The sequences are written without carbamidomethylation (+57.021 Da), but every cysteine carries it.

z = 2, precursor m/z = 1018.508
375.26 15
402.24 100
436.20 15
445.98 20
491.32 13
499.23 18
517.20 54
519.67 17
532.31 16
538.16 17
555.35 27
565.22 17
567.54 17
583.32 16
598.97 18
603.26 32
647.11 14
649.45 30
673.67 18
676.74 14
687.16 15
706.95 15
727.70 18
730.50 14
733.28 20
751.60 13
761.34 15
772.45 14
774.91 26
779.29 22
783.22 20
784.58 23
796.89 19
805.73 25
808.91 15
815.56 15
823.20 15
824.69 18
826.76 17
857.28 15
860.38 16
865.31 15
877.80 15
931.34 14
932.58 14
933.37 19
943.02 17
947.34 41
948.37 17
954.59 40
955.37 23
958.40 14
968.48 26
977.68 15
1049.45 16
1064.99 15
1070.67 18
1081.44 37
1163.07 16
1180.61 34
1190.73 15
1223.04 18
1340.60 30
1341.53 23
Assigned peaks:
m/z 402.24: y4
m/z 517.20: y5 +N[+0.9840]
m/z 687.16: y7 +AV
m/z 968.48: y10 +GSH
m/z 1081.44: y11 +I
m/z 1180.61: y12 +V
m/z 1340.60: y13 +C
m/z 375.26: b3 +INM[+15.9949]
m/z 445.98: b4 +A
m/z 583.32: b5 +H
m/z 499.23: y5-H2O
m/z 565.22: b5-H2O
m/z 1341.53: y13 M+1
Possible sequences:
1. INM[+15.9949]AHLCVIGSHAVN[+0.9840]GVAR (98%)
Formula: C85H142N28O26S2
Monoisotopic mass: 2035.0091 Da
Share of listed intensity explained: 30%
Backbone bonds with an ion: 10 of 18
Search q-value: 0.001
From protein: Glycogen phosphorylase, brain form (PYGB, P11216)
Taxon: Homo sapiens
Order not shown by the fragments: I1-M3, G10-H12, A13-V14, G16-R19

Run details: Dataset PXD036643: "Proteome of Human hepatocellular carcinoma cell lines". Source organism: Homo sapiens. Conditions of this sample: run type: fraction series; strain: HCCLM3; material: cultured cells; health: hepatocellular carcinoma; medium: DMEM with 10% fetal bovine serum; extract: whole-cell lysate tryptic peptides, high-pH reversed-phase fractionated; fraction: 6. Enzymatic digestion was performed using trypsin. Which instrument and fragmentation? Q Exactive HF and HCD. Low-resolution MS/MS; allow 0.5 m/z on fragment masses.